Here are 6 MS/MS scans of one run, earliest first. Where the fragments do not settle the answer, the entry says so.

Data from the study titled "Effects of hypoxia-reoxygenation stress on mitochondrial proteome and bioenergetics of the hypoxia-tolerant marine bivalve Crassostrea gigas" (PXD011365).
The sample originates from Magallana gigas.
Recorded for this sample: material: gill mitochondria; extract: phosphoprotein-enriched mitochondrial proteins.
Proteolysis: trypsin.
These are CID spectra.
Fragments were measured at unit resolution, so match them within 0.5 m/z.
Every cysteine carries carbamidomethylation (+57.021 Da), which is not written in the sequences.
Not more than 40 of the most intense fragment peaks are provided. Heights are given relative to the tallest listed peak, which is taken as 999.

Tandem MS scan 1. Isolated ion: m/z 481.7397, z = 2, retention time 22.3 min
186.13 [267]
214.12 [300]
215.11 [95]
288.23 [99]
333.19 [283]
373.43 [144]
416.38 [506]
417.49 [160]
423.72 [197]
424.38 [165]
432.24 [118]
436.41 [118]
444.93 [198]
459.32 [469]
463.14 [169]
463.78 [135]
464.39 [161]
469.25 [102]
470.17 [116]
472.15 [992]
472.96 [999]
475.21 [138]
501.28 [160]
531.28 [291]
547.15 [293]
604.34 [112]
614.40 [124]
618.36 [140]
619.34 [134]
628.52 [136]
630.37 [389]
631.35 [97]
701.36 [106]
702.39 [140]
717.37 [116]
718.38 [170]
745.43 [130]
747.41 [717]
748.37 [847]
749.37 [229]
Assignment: unassigned

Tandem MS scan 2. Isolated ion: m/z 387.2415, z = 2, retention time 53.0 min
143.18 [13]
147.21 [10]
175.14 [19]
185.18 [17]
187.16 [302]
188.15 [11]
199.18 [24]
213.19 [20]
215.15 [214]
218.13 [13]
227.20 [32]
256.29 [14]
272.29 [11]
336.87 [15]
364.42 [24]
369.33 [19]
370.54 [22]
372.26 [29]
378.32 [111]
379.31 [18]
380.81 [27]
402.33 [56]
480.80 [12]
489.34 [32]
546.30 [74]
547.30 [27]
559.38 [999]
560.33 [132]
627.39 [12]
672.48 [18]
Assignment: ITLEVAK (25%)
Interpreted peaks:
559.38 → y5
187.16 → a2
215.15 → b2
560.33 → y5 M+1
378.32 → precursor-H2O++

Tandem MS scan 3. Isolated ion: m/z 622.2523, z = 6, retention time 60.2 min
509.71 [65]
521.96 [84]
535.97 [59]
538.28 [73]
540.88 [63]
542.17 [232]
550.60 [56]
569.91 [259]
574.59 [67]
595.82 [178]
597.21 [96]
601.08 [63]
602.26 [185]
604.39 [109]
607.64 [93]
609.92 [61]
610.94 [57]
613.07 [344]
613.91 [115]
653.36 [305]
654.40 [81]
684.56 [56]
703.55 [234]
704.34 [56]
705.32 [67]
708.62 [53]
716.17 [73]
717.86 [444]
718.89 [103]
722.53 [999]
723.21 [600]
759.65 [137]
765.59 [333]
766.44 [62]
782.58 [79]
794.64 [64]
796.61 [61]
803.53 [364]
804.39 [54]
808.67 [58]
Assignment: unidentified

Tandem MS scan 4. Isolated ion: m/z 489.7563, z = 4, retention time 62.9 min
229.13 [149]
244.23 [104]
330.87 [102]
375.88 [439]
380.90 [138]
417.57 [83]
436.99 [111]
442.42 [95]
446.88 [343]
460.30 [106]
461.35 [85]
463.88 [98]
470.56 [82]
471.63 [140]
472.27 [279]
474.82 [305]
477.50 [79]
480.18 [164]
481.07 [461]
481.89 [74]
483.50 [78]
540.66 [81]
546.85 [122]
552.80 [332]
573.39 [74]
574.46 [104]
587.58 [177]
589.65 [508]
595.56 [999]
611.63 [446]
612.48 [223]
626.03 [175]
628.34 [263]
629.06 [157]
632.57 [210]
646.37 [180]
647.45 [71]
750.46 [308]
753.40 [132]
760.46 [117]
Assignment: unknown

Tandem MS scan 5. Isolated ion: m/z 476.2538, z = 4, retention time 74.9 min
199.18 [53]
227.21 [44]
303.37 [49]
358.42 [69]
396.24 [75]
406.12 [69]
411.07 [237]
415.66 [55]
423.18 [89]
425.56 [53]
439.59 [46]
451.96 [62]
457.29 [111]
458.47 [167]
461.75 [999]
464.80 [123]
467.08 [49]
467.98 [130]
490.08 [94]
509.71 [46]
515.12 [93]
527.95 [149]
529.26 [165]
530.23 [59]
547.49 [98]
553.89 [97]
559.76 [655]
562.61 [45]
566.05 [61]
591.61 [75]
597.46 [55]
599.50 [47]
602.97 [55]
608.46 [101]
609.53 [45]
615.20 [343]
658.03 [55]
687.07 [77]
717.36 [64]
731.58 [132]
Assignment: not identified

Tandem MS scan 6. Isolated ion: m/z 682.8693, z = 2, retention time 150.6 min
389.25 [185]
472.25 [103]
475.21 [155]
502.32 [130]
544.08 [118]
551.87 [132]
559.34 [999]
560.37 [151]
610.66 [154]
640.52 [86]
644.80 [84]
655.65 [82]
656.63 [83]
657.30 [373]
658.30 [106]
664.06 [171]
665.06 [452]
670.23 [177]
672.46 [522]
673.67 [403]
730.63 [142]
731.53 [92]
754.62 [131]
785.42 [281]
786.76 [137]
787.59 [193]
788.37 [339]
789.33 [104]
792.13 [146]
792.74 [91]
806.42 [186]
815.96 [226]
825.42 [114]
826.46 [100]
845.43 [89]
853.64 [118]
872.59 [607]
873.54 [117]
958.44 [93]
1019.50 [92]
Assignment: no confident match